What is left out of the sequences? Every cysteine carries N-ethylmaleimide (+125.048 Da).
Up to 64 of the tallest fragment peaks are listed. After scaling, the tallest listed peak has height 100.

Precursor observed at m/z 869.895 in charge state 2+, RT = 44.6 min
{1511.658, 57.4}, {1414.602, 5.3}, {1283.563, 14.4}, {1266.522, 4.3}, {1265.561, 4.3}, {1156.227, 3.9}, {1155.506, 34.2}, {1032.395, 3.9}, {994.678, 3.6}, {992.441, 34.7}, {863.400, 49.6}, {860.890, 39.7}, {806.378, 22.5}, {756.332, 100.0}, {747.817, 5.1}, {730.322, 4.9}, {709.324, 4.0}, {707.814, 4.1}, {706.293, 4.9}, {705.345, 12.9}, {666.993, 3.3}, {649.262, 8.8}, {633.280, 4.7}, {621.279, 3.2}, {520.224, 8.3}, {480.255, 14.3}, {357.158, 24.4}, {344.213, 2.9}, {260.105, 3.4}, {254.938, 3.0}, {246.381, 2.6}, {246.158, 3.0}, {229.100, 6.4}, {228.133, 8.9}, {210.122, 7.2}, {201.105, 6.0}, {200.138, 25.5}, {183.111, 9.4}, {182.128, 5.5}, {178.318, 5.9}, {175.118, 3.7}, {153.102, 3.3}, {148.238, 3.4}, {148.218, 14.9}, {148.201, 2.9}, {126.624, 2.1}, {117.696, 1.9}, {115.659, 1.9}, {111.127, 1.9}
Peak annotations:
y1 175.118
a2 200.138
PM-CO internal 201.105
b2-H2O 210.122
b2 228.133
PM internal 229.100
y2 246.158
MQ internal 260.105
PMQ internal 357.158
y4 480.255
PMQY internal 520.224
y12-H2O++ 633.280
PMQYE internal 649.262
y7 709.324
b6-NH3 730.322
y14-NH3++ 747.817
y14++ 756.332
y8 806.378
prec-H2O++ 860.890
y9 863.400
y10 992.441
y11 1155.506
y12-H2O 1265.561
y12 1283.563
y13 1414.602
y14 1511.658
Match: QVPMQYEGPGGDAYAR
Certainty: almost certain, 99%
Modified residues: none; Matched intensity: 83%; Cleavages seen: 11 of 15; Observed mass: 1737.775 Da; Order not shown by the fragments: Q1-V2, G10-D12, A13-Y14

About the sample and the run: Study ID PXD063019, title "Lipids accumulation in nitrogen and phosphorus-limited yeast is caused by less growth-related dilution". Species listed for the study: Yarrowia lipolytica and Rhodotorula toruloides. Experimental condition: strain: IFO0880; material: cells; method: label-free data-dependent acquisition, Orbitrap Fusion Lumos. Enzymatic digestion was performed using trypsin. Acquired with HCD fragmentation.